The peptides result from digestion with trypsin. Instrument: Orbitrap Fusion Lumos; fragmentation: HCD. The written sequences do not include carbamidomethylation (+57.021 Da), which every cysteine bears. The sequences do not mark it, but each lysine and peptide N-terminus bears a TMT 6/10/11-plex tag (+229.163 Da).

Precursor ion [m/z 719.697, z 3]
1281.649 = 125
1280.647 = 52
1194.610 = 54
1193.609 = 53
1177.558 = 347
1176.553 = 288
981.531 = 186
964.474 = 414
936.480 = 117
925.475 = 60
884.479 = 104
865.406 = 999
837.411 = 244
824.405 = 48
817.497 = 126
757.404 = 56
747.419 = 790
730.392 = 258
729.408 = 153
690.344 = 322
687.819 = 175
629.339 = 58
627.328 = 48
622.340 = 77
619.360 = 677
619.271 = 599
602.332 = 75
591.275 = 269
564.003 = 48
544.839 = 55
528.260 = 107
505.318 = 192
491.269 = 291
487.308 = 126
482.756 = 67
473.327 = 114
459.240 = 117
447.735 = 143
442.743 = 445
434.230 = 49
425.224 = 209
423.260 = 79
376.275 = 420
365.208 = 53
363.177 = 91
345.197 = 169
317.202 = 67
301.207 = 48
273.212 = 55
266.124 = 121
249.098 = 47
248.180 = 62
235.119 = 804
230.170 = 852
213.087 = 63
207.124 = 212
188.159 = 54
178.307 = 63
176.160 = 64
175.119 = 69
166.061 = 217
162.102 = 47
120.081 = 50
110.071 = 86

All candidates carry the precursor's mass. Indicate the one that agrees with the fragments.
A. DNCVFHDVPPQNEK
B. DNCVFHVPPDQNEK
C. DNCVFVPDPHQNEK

Answer: C

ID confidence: confident, 99%
Explained peaks: 110.07 [imm(H)], 120.08 [imm(F)], 207.12 [internal PH-28], 213.09 [internal PD], 230.17 [tag ion], 235.12 [internal PH], 266.12 [internal HQ], 317.20 [a1], 345.20 [b1], 363.18 [internal PHQ], 365.21 [y4-18^2+], 376.28 [y1], 434.23 [y5-17^2+], 442.74 [y5^2+], 459.24 [b2], 482.76 [y6-17^2+], 487.31 [y2-18], 491.27 [y6^2+], 505.32 [y2], 591.28 [a3], 602.33 [y3-17], 619.27 [b3], 619.36 [y3], 729.41 [y4-18], 730.39 [y4-17], 747.42 [y4], 837.41 [a5], 865.41 [b5], 884.48 [y5], 936.48 [a6], 964.47 [b6], 981.53 [y6], 1176.55 [b8], 1177.56 [b8 M+1], 1193.61 [y8], 1194.61 [y8 M+1]